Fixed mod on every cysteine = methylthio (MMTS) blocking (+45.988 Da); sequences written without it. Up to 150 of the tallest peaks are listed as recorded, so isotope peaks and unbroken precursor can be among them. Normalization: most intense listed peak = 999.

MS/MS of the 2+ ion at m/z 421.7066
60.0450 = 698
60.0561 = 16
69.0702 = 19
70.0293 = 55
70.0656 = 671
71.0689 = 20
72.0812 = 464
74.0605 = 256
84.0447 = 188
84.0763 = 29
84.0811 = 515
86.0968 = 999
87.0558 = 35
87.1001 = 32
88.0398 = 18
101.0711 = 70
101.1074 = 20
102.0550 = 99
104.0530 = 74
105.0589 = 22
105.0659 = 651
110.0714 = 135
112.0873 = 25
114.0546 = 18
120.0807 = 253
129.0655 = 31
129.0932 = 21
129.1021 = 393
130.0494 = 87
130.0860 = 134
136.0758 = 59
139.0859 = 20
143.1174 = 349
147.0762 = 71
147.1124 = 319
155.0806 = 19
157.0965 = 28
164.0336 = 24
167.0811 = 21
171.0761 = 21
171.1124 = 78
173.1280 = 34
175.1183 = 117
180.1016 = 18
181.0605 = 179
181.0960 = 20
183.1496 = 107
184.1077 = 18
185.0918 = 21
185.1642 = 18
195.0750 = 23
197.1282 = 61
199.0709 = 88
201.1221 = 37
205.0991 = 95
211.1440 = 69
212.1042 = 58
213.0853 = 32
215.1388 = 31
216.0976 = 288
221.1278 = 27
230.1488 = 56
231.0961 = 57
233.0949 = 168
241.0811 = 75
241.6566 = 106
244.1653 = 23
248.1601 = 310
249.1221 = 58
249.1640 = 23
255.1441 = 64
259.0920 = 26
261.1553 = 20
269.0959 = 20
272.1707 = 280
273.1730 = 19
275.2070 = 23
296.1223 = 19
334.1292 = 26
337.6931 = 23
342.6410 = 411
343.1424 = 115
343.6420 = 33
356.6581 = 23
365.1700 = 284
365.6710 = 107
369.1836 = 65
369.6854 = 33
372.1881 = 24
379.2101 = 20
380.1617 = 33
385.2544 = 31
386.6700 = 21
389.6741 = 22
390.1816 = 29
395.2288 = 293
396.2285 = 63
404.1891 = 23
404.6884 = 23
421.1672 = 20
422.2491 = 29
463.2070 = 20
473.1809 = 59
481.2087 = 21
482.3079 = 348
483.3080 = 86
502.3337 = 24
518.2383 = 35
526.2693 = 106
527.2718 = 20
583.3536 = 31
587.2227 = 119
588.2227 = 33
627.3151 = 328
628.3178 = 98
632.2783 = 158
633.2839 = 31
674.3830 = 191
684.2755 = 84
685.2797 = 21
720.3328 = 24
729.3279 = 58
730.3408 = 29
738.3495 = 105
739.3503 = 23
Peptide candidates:
  SQTMFTK [99%]
PTMs: none; Elemental formula: C36H59N9O12S; Theoretical neutral mass: 841.4004 Da; Error: -2.1 ppm; Intensity explained: 36%; Backbone bonds with an ion: 5 of 6; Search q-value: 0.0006; Species: Saccharomyces cerevisiae; Precursor neutral mass: 841.399 Da
Ion assignments: 60.0450 is a1, 74.0605 is imm(T), 84.0447 is imm(Q-NH3), 84.0811 is imm(K-NH3), 101.0711 is imm(Q), 101.1074 is imm(K), 104.0530 is imm(M), 120.0807 is imm(F), 129.1021 is y1-H2O, 130.0860 is y1-NH3, 147.1124 is y1, 199.0709 is b2-NH3, 216.0976 is b2, 230.1488 is y2-H2O, 248.1601 is y2, 249.1640 is y2 13C, 369.1836 is y6-H2O²⁺, 369.6854 is y6-H2O²⁺ 13C, 380.1617 is int(TMF), 395.2288 is y3, 396.2285 is y3 13C, 481.2087 is int(TMFT), 526.2693 is y4, 527.2718 is y4 13C, 627.3151 is y5, 628.3178 is y5 13C, 738.3495 is y6-NH3, 739.3503 is y6-NH3 13C

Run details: The sample is from Saccharomyces cerevisiae. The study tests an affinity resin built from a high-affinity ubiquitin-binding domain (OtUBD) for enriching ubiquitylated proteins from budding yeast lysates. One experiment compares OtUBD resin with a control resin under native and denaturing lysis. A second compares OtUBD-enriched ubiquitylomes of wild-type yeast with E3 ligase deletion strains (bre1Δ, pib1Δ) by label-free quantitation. Conditions of this sample: material: whole cell lysate, affinity pulldown eluate; medium: YPD; time: mid-exponential phase. Protein cleavage by trypsin. Instrument of acquisition: Q Exactive.